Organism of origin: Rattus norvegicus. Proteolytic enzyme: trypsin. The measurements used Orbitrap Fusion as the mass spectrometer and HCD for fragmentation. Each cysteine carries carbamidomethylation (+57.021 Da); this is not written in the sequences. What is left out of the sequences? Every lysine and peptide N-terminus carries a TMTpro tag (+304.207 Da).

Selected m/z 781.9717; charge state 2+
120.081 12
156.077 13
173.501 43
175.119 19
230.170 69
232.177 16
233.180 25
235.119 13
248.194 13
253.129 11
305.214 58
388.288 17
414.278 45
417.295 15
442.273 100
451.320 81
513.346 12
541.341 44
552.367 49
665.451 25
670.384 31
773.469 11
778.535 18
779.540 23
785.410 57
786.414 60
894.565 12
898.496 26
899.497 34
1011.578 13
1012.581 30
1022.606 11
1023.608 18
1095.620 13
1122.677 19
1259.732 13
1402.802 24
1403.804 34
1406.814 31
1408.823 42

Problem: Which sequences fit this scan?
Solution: HVEDLLTK - 99%

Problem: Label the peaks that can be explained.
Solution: {"305.214": "tag ion", "414.278": "a1", "442.273": "b1", "451.320": "y1", "513.346": "a2", "541.341": "b2", "552.367": "y2", "665.451": "y3", "670.384": "b3", "778.535": "y4", "785.410": "b4", "898.496": "b5", "1011.578": "b6", "1022.606": "y6"}

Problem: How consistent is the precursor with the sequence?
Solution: Theoretical m/z 781.9735; mass error -2.3 ppm.